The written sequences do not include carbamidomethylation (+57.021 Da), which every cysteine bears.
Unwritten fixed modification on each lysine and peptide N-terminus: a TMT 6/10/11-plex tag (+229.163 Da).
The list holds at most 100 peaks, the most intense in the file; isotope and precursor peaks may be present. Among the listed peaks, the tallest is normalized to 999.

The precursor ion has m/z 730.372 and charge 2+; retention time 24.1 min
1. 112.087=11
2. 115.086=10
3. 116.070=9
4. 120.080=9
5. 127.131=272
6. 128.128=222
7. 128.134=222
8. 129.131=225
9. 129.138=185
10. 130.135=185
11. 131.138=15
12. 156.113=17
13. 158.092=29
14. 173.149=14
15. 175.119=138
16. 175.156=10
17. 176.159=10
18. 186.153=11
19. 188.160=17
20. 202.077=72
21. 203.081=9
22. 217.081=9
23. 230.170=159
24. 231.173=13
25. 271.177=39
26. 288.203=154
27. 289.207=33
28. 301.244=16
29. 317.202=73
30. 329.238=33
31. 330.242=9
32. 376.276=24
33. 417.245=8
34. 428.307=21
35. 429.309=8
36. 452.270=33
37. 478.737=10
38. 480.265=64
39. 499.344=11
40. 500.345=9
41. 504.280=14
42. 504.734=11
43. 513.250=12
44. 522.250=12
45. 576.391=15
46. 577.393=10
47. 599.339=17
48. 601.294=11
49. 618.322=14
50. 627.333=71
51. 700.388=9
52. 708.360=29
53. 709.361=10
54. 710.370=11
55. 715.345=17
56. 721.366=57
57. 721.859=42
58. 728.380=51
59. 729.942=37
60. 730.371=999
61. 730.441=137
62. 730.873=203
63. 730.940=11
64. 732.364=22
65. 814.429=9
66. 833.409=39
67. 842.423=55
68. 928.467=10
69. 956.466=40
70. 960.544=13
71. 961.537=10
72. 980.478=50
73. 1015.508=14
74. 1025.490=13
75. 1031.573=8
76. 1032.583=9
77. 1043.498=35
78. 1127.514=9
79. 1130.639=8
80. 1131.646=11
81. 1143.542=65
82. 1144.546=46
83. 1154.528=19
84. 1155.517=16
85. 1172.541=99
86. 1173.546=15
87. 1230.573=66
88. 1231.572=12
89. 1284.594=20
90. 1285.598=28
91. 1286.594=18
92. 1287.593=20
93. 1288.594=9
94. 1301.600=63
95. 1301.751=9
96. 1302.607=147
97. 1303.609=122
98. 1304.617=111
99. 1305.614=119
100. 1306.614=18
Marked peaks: 175.12 [y1] | 288.20 [y2] | 417.25 [y3] | 504.28 [y4] | 618.32 [y5] | 732.36 [y6] | 833.41 [y7] | 980.48 [y8] | 1143.54 [y9] | 317.20 [b1] | 480.27 [b2] | 627.33 [b3] | 728.38 [b4] | 842.42 [b5] | 956.47 [b6] | 1043.50 [b7] | 1172.54 [b8] | 158.09 [y1-NH3] | 271.18 [y2-NH3] | 601.29 [y5-NH3] | 710.37 [b4-H2O] | 1025.49 [b7-H2O] | 1154.53 [b8-H2O] | 1155.52 [b8-NH3] | 452.27 [a2] | 599.34 [a3] | 700.39 [a4] | 814.43 [a5] | 928.47 [a6] | 1015.51 [a7] | 1144.55 [a8] | 721.37 [parent-H2O^2] | 721.86 [parent-NH3^2] | 730.37 [parent^2] | 217.08 [internal-SE] | 112.09 [imm(R-NH3)] | 120.08 [imm(F)] | 230.17 [intact tag] | 127.13 [reporter] | 128.13 [reporter] | 128.13 [reporter] | 129.13 [reporter] | 129.14 [reporter] | 130.14 [reporter] | 131.14 [reporter] | 231.17 [intact tag isotope] | 289.21 [y2 isotope] | 730.87 [parent^2 isotope] | 1173.55 [b8 isotope]
Match: SYFTNNSEIR, 99%
Modified residues: only the fixed ones
Chemical formula: C61[13C]4H99N16[15N]O21
Explained intensity: 74%
Bonds covered: 9 of 9
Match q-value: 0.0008

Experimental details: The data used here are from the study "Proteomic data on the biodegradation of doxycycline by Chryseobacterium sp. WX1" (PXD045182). Taxonomy: Chryseobacterium sp. P567. Conditions of this sample: strain: WX1; material: cells; time: 24 h; medium: doxycycline degradation medium. Proteolysis was carried out with trypsin. Which instrument and fragmentation? Orbitrap Exploris 480 and HCD.